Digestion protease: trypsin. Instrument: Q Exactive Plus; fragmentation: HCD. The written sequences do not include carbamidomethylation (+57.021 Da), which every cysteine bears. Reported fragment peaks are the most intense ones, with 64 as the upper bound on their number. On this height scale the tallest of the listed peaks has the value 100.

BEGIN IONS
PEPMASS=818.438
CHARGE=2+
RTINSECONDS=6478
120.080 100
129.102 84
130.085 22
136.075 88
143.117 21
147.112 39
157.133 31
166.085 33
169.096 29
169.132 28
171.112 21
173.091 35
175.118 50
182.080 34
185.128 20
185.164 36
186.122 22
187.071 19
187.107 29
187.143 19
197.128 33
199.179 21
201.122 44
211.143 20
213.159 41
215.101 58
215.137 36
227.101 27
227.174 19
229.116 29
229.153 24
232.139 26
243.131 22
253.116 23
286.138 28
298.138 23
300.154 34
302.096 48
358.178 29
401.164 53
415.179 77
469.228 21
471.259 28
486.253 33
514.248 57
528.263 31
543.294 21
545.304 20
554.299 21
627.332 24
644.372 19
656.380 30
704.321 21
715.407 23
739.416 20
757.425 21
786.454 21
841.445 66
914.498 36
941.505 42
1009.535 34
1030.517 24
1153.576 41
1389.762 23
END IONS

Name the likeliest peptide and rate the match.
1. VDADLIGKPLM(ox)LTAY (fairly confident, 95%)

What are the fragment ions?
immonium Y	136.075
b2	215.101
b5	514.248
b4	401.164
y1	182.080
y9	1009.535
a5	486.253
a2	187.107
b3	286.138
b6	627.332
y2	253.116

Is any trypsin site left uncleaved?
No missed cleavages.

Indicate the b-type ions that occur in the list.
b2, b3, b4, b5 and b6.

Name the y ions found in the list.
y1, y2 and y9.

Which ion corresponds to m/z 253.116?
Peak m/z 253.116 -> y2: the last 2 residues (AY), charge 1+.